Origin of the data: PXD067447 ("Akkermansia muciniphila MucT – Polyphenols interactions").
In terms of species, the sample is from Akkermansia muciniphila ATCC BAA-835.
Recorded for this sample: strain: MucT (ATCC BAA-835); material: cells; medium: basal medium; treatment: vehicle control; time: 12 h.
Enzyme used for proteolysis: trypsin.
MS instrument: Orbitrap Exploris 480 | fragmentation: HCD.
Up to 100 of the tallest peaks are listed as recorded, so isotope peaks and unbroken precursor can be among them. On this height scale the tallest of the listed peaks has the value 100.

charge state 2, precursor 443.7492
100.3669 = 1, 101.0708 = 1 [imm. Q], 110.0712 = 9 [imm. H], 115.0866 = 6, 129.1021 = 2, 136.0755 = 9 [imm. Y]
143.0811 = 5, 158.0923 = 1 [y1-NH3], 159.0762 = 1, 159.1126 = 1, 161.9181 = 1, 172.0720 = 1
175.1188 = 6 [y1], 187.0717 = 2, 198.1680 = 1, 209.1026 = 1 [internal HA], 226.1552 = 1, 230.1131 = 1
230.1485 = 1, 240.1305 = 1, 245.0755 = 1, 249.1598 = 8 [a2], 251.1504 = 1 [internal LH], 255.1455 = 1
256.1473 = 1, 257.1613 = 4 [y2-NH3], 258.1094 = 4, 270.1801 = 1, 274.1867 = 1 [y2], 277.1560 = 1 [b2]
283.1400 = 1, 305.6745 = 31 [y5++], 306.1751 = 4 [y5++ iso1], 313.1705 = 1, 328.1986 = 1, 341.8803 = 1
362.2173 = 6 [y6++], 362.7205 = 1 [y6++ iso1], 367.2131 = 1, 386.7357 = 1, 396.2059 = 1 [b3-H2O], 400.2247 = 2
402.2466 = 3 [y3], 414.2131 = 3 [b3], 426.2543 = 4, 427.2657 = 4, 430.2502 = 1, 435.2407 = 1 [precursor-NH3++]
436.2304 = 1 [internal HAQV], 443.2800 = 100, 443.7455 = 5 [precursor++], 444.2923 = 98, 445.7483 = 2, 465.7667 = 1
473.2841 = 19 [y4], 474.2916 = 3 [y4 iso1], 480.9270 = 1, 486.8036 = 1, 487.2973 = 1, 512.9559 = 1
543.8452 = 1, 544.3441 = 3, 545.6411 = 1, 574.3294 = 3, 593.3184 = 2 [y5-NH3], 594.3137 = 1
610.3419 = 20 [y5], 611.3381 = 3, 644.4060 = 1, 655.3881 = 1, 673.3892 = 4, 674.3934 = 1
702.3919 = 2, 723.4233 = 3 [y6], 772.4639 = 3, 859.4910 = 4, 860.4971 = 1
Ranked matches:
1. YLHAQVR (confident)
Mods: none
Elemental formula: C40H63N13O10
Theoretical neutral mass: 885.4821 Da
Explained intensity: 34%
Protein: alpha-L-fucosidase (Amuc_0010, B2UL68)
Location: 258-264
Protein's organism: Akkermansia muciniphila
Order taken from the database: none